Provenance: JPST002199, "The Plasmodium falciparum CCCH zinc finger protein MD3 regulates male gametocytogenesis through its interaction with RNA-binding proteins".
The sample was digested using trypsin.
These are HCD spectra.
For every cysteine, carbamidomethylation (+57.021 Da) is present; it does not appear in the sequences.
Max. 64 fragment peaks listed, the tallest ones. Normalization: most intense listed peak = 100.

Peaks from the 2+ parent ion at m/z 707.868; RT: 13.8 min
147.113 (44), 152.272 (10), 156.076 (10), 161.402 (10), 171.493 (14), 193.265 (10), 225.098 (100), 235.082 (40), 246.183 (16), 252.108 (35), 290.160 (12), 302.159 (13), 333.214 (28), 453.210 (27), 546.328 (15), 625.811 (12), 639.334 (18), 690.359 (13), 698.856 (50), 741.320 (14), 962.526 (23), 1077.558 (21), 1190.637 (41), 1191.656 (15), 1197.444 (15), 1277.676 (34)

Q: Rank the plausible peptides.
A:
1. HSLDSSNKNVSVK, 0.99

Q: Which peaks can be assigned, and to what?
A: 147.113 [y1]; 246.183 [y2]; 333.214 [y3]; 546.328 [y5]; 962.526 [y9]; 1077.558 [y10]; 1190.637 [y11]; 1277.676 [y12]; 639.334 [y12 2+]; 225.098 [b2]; 453.210 [b4]; 741.320 [b7]; 625.811 [b12-H2O 2+]; 698.856 [precursor-H2O 2+]